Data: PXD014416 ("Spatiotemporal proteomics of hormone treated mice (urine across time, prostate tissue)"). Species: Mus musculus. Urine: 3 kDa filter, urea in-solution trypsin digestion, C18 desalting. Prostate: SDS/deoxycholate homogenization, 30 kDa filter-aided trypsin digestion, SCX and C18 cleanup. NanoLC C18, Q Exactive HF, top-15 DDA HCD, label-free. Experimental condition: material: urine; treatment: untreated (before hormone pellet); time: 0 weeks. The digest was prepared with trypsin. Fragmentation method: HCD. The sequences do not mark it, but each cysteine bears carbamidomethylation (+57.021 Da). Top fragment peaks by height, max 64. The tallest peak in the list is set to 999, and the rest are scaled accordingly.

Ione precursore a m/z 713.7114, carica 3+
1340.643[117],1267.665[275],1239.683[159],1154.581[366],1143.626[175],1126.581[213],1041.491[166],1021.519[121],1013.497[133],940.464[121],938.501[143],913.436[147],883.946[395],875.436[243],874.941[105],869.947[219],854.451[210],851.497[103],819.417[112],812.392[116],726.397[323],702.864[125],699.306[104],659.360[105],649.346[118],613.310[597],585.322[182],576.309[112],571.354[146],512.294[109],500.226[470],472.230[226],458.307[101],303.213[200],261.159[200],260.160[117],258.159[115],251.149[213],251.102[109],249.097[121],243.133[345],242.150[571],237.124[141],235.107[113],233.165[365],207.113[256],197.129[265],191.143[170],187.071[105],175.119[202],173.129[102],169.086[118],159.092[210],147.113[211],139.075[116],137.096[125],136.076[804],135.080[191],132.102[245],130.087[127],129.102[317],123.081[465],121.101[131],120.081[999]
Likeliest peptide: SFQHLLQTLNRPDSELQL (prob. 0.99)
Modified residues: none
Elemental formula: C94H151N27O30
Theoretical neutral mass: 2138.1120 Da
Precursor error: +0.2 ppm
Explained intensity: 41%
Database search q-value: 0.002
Precursor neutral mass: 2138.112 Da
Termini: one end was not made by the enzyme
Residues whose order the peaks leave open: S1-F2, Q3-H4, T8-S14
Peak assignments:
132.102: y1
260.160: y2
235.107: b2
500.226: b4
613.310: b5
726.397: b6
854.451: b7
819.417: b14 2+
883.946: b15 2+
242.150: y2-H2O
243.133: y2-NH3
940.464: y8-NH3
1267.665: y11-H2O
874.941: b15-H2O 2+
875.436: b15-NH3 2+
207.113: a2
472.230: a4
120.081: imm. F